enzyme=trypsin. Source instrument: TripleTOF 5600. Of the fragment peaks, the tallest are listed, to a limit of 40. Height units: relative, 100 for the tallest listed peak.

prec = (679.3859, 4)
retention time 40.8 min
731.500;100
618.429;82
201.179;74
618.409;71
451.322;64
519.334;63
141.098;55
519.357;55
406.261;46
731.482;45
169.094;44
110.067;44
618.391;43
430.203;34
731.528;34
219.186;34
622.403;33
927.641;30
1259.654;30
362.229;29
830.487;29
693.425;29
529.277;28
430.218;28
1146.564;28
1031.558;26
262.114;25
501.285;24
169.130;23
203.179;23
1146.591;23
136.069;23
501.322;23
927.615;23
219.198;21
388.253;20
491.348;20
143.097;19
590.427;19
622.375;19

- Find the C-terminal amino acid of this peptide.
  Lysine, K.

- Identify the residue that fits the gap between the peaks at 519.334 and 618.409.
  With a residue mass of 99.068, valine (V) matches the gap of 99.075.

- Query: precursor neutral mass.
  The value is 2713.514 Da, the product of (m/z − 1.00728) and 4.

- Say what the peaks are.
  b1	406.261
y1	451.322
a2	491.348
b2	519.334
internal-PAFNV	529.277
a3	590.427
b3	618.409
y3	622.375
y4	693.425
b4	731.500
y5	830.487
b6	927.615
y8	1031.558
y9	1146.591
y10	1259.654

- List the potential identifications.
  [+304.2054]-TLVLPVPAFNVIN[+0.9840]GGSHAGNK[+304.2054] (prob. 0.90)